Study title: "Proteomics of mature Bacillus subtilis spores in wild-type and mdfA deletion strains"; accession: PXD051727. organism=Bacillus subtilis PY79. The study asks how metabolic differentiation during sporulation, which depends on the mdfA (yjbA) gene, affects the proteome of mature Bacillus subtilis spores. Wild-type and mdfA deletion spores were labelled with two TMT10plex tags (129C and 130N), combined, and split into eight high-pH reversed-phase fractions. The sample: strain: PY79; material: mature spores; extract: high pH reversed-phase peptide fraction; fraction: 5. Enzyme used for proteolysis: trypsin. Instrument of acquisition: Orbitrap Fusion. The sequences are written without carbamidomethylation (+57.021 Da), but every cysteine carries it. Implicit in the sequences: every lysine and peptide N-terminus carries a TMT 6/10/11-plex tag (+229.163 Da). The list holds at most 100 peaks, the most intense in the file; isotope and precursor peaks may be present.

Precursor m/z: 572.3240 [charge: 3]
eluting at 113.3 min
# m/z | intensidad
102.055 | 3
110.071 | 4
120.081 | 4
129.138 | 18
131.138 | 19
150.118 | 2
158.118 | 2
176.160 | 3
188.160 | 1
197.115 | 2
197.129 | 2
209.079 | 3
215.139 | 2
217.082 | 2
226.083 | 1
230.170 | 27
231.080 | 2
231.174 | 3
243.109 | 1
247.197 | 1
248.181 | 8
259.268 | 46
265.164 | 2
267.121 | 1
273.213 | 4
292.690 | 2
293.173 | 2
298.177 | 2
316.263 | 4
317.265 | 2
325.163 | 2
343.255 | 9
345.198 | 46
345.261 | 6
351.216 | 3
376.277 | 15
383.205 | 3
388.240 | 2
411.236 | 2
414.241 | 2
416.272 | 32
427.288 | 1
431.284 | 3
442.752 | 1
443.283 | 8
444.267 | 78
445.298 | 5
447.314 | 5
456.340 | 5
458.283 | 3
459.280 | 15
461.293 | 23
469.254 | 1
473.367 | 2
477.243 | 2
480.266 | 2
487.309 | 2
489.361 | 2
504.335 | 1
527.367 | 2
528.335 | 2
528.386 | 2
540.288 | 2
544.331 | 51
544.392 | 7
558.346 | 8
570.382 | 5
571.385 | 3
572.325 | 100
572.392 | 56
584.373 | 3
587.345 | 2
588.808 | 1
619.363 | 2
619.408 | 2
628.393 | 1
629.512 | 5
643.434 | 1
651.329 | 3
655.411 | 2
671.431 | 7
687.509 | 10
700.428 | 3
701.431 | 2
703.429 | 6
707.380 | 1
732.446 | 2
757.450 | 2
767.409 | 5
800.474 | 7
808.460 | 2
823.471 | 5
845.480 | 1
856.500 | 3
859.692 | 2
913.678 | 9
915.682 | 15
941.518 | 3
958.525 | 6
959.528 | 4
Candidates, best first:
#1 N(+0.98)IGIM(+15.99)AHIDAGK 0.98
Mods: deamidation on N1 and oxidation on M5 | Formula: C69[13C]8H129N17[15N]2O22S | Theoretical neutral mass: 1713.9489 Da | Precursor error: +0.7 ppm | Matched intensity: 34% | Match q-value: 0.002 | Protein match: Elongation factor G (fusA, P80868) | Position in protein: 12-23
Assigned peaks:
376.28 → y1+ +K
504.34 → y3+ +AG
619.36 → y4+ +D
732.45 → y5+ +I
345.20 → b1+ +N(+0.98)
458.28 → b2+ +I
628.39 → b4+ +GI
416.27 → y2-NH3+
540.29 → b8-NH3++
487.31 → a3+
572.33 → precursor+++
110.07 → imm. H
230.17 → intact tag
129.14 → tag reporter
131.14 → tag reporter
231.17 → intact tag M+1